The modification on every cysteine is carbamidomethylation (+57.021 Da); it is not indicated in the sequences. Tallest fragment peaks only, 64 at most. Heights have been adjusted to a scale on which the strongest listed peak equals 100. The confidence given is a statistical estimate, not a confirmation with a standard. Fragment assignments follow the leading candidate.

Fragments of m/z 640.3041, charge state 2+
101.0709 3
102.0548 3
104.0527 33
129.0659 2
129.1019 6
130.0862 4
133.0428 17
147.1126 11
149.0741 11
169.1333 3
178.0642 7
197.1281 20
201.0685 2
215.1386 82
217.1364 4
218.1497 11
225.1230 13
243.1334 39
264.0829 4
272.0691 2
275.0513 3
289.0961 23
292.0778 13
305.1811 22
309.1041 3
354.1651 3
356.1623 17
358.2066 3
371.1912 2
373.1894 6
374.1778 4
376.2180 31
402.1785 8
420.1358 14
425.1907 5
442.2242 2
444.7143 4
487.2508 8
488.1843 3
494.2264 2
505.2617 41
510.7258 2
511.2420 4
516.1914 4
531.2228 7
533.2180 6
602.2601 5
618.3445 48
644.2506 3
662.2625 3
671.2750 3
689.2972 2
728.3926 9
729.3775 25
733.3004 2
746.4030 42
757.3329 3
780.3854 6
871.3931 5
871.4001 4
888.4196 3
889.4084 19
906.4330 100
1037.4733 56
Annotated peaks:
101.07: imm(Q)
102.05: a1
104.05: imm(M)
129.10: y1-H2O
130.09: y1-NH3
133.04: imm(C(cam))
147.11: y1
215.14: a2
218.15: y2
225.12: b2-H2O
243.13: b2
264.08: int MC-CO
289.10: int CQ
292.08: int MC
305.18: y3
356.16: b3-H2O
358.21: y4-H2O
371.19: int QIE
374.18: b3
376.22: y4
402.18: int CQI
420.14: int MCQ
444.71: y8-H2O²⁺
487.25: y5-H2O
505.26: y5
510.73: y9-NH3²⁺
516.19: b4-H2O
531.22: int CQIE
533.22: int LMCQ
618.34: y6
644.25: b5-H2O
662.26: b5
728.39: y7-H2O
729.38: y7-NH3
746.40: y7
757.33: b6-H2O
888.42: y8-H2O
889.41: y8-NH3
906.43: y8
1037.47: y9
Sequence: ELMCQIEASAK
Reliability: 99%
Elemental formula: C52H90N14O19S2 | Matched intensity: 87% | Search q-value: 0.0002 | Measured neutral mass: 1278.594 Da

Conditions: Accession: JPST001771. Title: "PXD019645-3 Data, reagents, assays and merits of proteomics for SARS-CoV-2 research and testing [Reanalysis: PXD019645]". The sample: material: cells. Protease: trypsin. The peptides were measured on Orbitrap Fusion Lumos.